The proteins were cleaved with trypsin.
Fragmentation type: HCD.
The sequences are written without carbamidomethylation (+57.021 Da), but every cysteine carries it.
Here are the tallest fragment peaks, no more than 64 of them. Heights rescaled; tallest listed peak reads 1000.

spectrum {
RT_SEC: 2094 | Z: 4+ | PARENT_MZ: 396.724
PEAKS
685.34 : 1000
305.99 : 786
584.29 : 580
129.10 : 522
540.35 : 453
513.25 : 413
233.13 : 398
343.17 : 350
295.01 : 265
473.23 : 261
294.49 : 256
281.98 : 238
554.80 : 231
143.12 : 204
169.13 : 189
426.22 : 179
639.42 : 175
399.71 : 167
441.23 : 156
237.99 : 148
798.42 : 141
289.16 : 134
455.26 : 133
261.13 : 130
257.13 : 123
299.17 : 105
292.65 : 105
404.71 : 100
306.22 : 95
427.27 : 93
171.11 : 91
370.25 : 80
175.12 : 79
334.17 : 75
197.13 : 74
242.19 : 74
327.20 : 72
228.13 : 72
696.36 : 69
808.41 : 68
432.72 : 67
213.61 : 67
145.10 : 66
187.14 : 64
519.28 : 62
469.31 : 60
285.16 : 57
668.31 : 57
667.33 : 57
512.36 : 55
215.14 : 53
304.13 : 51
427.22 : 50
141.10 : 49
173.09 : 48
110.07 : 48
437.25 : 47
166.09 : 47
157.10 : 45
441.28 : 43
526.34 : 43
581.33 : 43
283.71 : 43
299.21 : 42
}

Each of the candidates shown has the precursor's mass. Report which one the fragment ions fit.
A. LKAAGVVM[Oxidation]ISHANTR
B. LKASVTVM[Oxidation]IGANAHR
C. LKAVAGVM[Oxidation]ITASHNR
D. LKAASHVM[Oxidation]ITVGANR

Candidate C. Matched ions (b and y): 10 for A, 2 for B, 16 for C and 3 for D.

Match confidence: firm, 99%
What each peak is:
- 110.07: imm. H
- 129.10: int(GV-CO)
- 143.12: int(AV-CO)
- 145.10: int(TA-CO)
- 157.10: int(GV)
- 171.11: int(AV)
- 173.09: int(TA)
- 175.12: y1
- 187.14: int(IT-CO)
- 197.13: int(IT-H2O)
- 213.61: y3++
- 215.14: int(IT)
- 228.13: int(VAG)
- 233.13: int(M[Oxidation]I-CO)
- 242.19: b2
- 257.13: y4++
- 261.13: int(M[Oxidation]I)
- 289.16: y2
- 292.65: y5++
- 299.17: int(AVAG)
- 299.21: int(KAV)
- 304.13: int(GVM[Oxidation])
- 327.20: int(VAGV)
- 334.17: y6-H2O++
- 343.17: y6++
- 370.25: int(KAVA)
- 399.71: y7++
- 426.22: y3
- 441.23: y8-CH4SO++
- 473.23: y8++
- 512.36: a6
- 513.25: y4
- 540.35: b6
- 584.29: y5
- 639.42: b7
- 667.33: y6-H2O
- 668.31: y6-NH3
- 685.34: y6
- 798.42: y7